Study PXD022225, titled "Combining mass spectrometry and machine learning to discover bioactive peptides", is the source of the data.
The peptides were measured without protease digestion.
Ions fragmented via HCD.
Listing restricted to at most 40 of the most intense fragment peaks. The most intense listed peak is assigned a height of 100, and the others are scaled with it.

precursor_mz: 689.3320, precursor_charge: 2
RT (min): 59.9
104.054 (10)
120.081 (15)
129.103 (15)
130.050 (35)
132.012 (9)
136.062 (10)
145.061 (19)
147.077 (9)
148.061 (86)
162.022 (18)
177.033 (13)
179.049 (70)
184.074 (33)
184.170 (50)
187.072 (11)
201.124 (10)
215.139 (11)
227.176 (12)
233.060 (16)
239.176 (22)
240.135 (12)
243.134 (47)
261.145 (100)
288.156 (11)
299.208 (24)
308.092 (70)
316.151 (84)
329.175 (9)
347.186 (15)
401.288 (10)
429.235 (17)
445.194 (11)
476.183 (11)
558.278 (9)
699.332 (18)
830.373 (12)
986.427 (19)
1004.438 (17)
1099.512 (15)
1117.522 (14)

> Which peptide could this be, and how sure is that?
#1 (-17.03)-QKTGTAEMSSILE, probability 99%

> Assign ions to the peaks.
261.145,y2
148.061,y1
243.134,y2-H2O
130.050,y1-H2O
986.427,b10-H2O
699.332,b7
1004.438,b10
1099.512,b11-H2O
1117.522,b11
830.373,b8
240.135,b2
288.156,internal-SSI
104.054,imm(M)